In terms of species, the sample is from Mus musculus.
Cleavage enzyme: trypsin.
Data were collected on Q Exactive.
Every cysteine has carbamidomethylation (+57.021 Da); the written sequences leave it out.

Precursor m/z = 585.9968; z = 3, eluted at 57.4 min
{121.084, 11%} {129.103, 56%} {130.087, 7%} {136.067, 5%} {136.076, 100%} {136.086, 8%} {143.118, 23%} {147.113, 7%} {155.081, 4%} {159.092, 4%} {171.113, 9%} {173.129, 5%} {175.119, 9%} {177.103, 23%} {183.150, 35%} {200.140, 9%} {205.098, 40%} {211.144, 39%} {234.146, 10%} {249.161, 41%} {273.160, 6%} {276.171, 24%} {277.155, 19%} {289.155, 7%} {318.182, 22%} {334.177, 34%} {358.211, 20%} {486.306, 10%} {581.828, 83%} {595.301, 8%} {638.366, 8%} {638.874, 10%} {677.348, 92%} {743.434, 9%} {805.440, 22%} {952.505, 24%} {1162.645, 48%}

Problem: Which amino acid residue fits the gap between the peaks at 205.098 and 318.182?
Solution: Here the gap is 113.084, a match for leucine or isoleucine (L/I) with its residue mass of 113.084.

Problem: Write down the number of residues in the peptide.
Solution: 16 residues long.

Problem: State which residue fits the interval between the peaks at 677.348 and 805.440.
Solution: With a residue mass of 128.095, lysine (K) matches the gap of 128.092.

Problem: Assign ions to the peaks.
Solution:
147.11  y1
234.15  y2
677.35  y7
805.44  y8
952.51  y9
1162.65  y11
581.83  y11++
638.37  y12++
205.10  b2
318.18  b3
129.10  y1-H2O
130.09  y1-NH3
159.09  y3-H2O++
177.10  a2
143.12  int. GL-CO
171.11  int. GL
183.15  int. LP-CO
211.14  int. LP
249.16  int. LY-CO
276.17  int. FK
277.16  int. LY
334.18  int. GLY
358.21  int. PLF
486.31  int. PLFK
136.08  Imm-Y
638.87  y12++ iso1

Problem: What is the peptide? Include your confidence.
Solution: {"FGLYLPLFKPSASTSK": "99%"}

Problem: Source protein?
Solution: Electrogenic aspartate/glutamate antiporter SLC25A13, mitochondrial (Slc25a13, Q9QXX4), residues 655 to 670.

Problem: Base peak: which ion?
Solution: At m/z 136.076: Imm-Y, corresponding to the immonium ion of tyrosine.

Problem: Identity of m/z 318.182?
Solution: Identity of m/z 318.182: b3 - the first 3 residues (FGL), charge 1+.

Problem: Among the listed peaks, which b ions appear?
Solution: b2 and b3.